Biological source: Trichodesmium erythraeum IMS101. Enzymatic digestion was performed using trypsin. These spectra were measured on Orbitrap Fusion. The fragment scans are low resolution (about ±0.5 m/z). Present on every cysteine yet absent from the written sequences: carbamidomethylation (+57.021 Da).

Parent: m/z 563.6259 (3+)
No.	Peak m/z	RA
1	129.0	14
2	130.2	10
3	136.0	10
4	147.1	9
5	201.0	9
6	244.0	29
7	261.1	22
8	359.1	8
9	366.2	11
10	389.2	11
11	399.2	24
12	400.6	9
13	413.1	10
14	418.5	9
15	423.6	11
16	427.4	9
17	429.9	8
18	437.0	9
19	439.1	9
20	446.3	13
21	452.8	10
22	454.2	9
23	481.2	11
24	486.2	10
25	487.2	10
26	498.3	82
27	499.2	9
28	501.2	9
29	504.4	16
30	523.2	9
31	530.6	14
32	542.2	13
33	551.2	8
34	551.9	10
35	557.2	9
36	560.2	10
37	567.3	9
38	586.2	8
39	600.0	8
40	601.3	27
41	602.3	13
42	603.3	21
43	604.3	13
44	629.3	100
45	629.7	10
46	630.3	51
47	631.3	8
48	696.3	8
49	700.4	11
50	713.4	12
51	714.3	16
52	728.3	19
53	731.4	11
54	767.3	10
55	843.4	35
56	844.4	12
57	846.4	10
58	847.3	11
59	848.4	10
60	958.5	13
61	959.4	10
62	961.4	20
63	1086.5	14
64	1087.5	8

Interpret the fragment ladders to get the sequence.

The uncharged mass of the precursor at m/z 563.6259 (3+) is 1687.856 Da.

y-ion ladder, read starting at the C-terminus, from H2O plus a proton (19.018):
y1 147.1: +128.1 = K/Q
y2 261.1: +114.0 = N
y3 389.2: +128.1 = K/Q
y4 504.4: +115.2 = D
y5 603.3: +98.9 = V
y6 731.4: +128.1 = K/Q
y7 846.4: +115.0 = D
y8 961.4: +115.0 = D
MH+ exceeds the last y ion by 727.5, corresponding to residues left unassigned

The b-ion series, read from the N-terminus, with a start of 1.007 (one proton):
b 399.2: +398.2 = residues left unassigned
b 498.3: +99.1 = V
b 629.3: +131.0 = M
b 728.3: +99.0 = V
b 843.4: +115.1 = D
b 958.5: +115.1 = D
b 1086.5: +128.0 = K/Q

Result: [398.2 Da]VMVDD(K/Q)VD(K/Q)N(K/Q), incomplete where a mass is shown.

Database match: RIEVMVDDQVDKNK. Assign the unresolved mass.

398.2 Da is RIE, whose residues add up to 398.228.
Whole peptide: calculated 1687.856 Da, measured 1687.856.

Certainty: 99%
Assigned peaks: 147.1 -> y(1), 261.1 -> y(2), 389.2 -> y(3), 504.4 -> y(4), 603.3 -> y(5), 731.4 -> y(6), 366.2 -> y(6)^2, 846.4 -> y(7), 423.6 -> y(7)^2, 961.4 -> y(8), 767.3 -> y(13)^2, 399.2 -> b(3), 498.3 -> b(4), 629.3 -> b(5), 728.3 -> b(6), 843.4 -> b(7), 958.5 -> b(8), 1086.5 -> b(9), 486.2 -> y(4)-H2O, 713.4 -> y(6)-H2O, 714.3 -> y(6)-NH3, 700.4 -> a(6), 481.2 -> y(8)^2 or b(4)-NH3, 499.2 -> b(4) 13C, 844.4 -> b(7) 13C, 959.4 -> b(8) 13C, 1087.5 -> b(9) 13C